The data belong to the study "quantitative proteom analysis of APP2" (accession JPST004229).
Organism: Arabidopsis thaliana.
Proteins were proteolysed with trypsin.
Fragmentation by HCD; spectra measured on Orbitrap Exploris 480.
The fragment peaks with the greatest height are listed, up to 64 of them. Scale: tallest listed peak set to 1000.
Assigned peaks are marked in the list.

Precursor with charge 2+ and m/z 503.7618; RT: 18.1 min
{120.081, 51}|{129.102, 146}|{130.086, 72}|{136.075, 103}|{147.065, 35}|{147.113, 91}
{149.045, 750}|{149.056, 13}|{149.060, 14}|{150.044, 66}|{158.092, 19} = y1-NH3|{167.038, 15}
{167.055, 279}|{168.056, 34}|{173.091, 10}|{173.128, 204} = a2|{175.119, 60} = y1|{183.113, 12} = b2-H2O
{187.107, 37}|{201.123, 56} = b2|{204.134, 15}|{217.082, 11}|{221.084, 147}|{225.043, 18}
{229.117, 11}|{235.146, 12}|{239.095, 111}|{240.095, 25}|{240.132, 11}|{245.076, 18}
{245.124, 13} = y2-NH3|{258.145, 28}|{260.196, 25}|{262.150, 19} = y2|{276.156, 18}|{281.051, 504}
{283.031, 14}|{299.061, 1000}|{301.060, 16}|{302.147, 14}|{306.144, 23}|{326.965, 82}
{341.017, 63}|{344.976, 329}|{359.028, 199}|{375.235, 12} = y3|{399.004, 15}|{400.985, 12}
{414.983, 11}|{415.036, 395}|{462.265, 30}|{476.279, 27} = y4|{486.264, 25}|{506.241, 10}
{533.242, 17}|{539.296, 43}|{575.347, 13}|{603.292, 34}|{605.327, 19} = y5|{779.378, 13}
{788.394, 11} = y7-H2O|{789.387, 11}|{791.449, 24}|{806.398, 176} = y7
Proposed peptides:
- SISNETLSR, 90%
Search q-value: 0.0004
Measured neutral mass: 1005.509 Da
Order not shown by the fragments: S1-I2, S3-N4